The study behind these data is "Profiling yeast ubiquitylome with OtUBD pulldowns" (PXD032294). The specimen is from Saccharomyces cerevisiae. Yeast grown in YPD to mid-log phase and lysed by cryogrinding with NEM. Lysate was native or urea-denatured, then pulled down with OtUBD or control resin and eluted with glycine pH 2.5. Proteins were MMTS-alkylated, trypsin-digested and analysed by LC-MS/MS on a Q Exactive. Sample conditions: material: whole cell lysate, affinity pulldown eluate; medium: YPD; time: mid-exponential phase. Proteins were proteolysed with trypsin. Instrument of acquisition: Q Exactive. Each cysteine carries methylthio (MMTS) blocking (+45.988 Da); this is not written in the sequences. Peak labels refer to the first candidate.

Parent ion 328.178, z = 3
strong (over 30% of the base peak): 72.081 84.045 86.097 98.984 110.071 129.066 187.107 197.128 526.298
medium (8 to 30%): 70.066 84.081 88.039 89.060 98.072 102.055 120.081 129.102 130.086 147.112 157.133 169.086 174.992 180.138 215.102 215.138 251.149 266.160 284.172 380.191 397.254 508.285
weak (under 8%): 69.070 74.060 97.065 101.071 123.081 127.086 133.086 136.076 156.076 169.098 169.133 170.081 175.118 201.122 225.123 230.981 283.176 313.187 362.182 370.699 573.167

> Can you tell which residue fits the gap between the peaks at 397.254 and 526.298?
Observed difference: 129.044. Matching residue: glutamate (E). Residue mass: 129.043.

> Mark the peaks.
y1 +K 147.112
y1^2 74.060
y2 +H 284.172
y3 +L 397.254
y4 +E 526.298
y5^2 +V 313.187
y6^2 +D 370.699
y1-H2O 129.102
y1-NH3 130.086
y2-H2O 266.160
y4-H2O 508.285
y6-NH3^2 362.182
b2-H2O 225.123
a1 102.055
a2 215.138
internal ELH 380.191
imm(V) 72.081
imm(E-H2O) 84.045
imm(K-NH3) 84.081
imm(L/I) 86.097
imm(D) 88.039
imm(H) 110.071

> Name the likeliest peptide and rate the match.
EIDVELHK - 99%

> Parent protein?
General transcriptional corepressor TUP1 (TUP1, P16649), residues 332 to 339.

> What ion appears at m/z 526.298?
The ion at m/z 526.298 is y4, corresponding to the last 4 residues (ELHK), charge 1+.